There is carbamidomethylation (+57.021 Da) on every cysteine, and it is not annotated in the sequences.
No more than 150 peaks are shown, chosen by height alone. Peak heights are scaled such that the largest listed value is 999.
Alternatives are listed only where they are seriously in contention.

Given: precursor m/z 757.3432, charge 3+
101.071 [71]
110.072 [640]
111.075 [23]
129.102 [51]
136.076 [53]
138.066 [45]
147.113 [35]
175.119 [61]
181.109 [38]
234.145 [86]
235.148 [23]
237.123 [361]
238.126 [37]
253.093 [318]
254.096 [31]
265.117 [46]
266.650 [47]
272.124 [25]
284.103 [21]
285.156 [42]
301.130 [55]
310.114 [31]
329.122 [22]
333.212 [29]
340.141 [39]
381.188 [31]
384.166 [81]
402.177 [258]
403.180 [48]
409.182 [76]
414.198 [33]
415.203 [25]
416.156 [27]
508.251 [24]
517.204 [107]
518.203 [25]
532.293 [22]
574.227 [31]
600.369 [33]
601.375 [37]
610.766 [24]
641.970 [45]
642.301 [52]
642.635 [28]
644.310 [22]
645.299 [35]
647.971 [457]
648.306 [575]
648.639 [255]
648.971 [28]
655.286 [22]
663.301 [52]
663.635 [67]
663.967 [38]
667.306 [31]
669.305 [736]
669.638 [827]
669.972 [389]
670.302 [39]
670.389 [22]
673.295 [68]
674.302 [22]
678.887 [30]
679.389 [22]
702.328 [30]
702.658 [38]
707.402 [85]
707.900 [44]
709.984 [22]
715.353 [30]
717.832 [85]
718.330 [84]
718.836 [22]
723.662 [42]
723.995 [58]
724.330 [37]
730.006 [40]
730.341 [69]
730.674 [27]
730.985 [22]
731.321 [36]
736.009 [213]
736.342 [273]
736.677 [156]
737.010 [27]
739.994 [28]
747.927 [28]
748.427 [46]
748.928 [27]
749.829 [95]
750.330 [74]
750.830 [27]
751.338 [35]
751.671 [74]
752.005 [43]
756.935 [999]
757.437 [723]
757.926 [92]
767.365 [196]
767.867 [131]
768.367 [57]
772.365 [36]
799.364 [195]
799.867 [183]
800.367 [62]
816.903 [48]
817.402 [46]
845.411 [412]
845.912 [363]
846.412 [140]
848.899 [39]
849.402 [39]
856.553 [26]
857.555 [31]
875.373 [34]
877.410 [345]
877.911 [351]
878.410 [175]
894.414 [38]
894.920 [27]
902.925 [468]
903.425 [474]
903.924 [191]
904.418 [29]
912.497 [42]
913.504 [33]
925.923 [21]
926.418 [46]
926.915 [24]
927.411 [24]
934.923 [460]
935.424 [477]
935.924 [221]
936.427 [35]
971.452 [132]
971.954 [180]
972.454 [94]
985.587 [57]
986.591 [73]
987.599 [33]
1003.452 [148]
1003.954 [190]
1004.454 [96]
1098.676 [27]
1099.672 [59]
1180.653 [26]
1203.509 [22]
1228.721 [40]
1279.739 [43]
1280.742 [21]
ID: TYHDGVVTINM(+15.99)MCAESNRR (prob. 65%) / TYHDGVVTINMM(+15.99)CAESNRR (prob. 35%)
Same sequence; the site is what is uncertain.
Source protein: Complement factor D (Cfd, P03953)
Location: 184-202
Species: Mus musculus
Neutral mass: 2269.008 Da
Annotation, taking the likeliest candidate: y17+++ iso1 = 669.64, y17+++ = 669.31, H immonium = 110.07, y16++ iso1 = 935.42, y16-CH4SO++ iso1 = 903.43, y16-CH4SO++ = 902.93, y16++ = 934.92, y15-CH4SO++ = 845.41, y17+++ iso2 = 669.97, y15-CH4SO++ iso1 = 845.91, a2 = 237.12, y15++ iso1 = 877.91, y15++ = 877.41, precursor-CH4SO+++ iso1 = 736.34, b3 = 402.18, y16++ iso2 = 935.92, precursor-CH4SO+++ = 736.01, y13-CH4SO++ = 767.37, y13++ = 799.36, y16-CH4SO++ iso2 = 903.92, y17++ iso1 = 1003.95, y13++ iso1 = 799.87, y17-CH4SO++ iso1 = 971.95, y15++ iso2 = 878.41, precursor-CH4SO+++ iso2 = 736.68, y17++ = 1003.45, y15-CH4SO++ iso2 = 846.41, y17-CH4SO++ = 971.45, y13-CH4SO++ iso1 = 767.87, b4 = 517.20, y17++ iso2 = 1004.45, y12++ = 749.83, y17-CH4SO++ iso2 = 972.45, y12-CH4SO++ = 717.83, y12-CH4SO++ iso1 = 718.33, b3-H2O = 384.17, internal-HDGV = 409.18, precursor-NH3+++ = 751.67, y12++ iso1 = 750.33, b6 = 673.30, y13++ iso2 = 800.37, y1 = 175.12, y18+++ iso1 = 724.00, y13-CH4SO++ iso2 = 768.37, Y immonium = 136.08, y14-CH4SO++ = 816.90, b3 iso1 = 403.18, y4++ = 266.65, y16-NH3++ = 926.42, b2 = 265.12, y14-CH4SO++ iso1 = 817.40, precursor-NH3+++ iso1 = 752.01, y18+++ = 723.66, y14++ = 848.90, y17+++ iso3 = 670.30, y14++ iso1 = 849.40, y18+++ iso2 = 724.33, a2 iso1 = 238.13, b7 = 772.37, a6 = 645.30, y12++ iso3 = 751.34, y16++ iso3 = 936.43, y7-NH3 = 875.37, internal-HDG = 310.11, b5 = 574.23, y6-NH3 = 715.35, y16-CH4SO++ iso3 = 904.42, y12++ iso2 = 750.83, internal-YHD = 416.16, precursor-CH4SO+++ iso3 = 737.01, internal-DGV = 272.12, b4 iso1 = 518.20, y16-NH3++ iso1 = 926.92, y16-NH3++ iso2 = 927.41, H immonium iso1 = 111.08, b6-H2O = 655.29, b6 iso1 = 674.30, y4 = 532.29, y5-NH3 = 644.31, y12-CH4SO++ iso2 = 718.84, y16-H2O++ = 925.92
Likely interfering peptide: VGQEIEVRPGIVSK [z=2] - y1 = 147.11, y2 = 234.15, b3 = 285.16, y3 = 333.21, b4 = 414.20, y6 = 600.37

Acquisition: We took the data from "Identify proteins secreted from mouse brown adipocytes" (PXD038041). The sample was obtained from Mus musculus. Conditions of this sample: strain: immortalized brown preadipocytes; material: conditioned medium of differentiated brown adipocytes; medium: serum-free medium, 24 h; extract: 3-kDa concentrated secreted proteins, in-gel tryptic digest. Protease used: trypsin. Instrument: Q Exactive.